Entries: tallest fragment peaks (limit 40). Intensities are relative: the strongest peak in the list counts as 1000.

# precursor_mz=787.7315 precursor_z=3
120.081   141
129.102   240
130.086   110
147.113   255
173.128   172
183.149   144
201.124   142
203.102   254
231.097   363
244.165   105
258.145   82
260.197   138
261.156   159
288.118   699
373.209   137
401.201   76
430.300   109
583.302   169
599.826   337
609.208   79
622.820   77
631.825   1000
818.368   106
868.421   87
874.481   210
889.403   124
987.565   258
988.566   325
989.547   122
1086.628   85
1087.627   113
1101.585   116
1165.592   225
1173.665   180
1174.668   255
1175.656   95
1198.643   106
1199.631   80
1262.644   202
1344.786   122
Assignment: SLIEQC[Carbamidomethyl]SAPLPPSIFM[Oxidation]ELANK (confidence 0.90)
Mods: carbamidomethylation on C6 and oxidation on M16
Formula: C104H169N25O33S2
Calculated monoisotopic mass: 2360.1756 Da
Error: -1.2 ppm
Backbone bonds with an ion: 8 of 20
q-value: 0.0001
Taxon: Mus musculus
Neutral mass: 2360.173 Da
Identified fragments: y1 at 147.113; y2 at 261.156; y7 at 868.421; y10 at 1165.592; y10^2+ at 583.302; y11 at 1262.644; y11^2+ at 631.825; b2 at 201.124; b7 at 818.368; b8 at 889.403; y1-18 at 129.102; y1-17 at 130.086; y11-64 at 1198.643; y11-64^2+ at 599.826; y11-18^2+ at 622.820; a2 at 173.128; imm F at 120.081

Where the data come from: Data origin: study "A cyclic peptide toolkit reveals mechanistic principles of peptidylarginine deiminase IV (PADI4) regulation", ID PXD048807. Taxon: Mus musculus. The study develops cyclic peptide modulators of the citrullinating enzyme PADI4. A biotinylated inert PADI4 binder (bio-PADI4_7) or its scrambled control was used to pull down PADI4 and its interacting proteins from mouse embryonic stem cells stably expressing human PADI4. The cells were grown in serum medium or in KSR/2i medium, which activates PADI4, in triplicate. Recorded for this sample: strain: E14 mouse embryonic stem cells; material: cell lysate; genotype: stable expression of human PADI4; extract: cyclic peptide pull-down. Proteolytic enzyme: trypsin. Note that the data were acquired on Q Exactive with HCD fragmentation.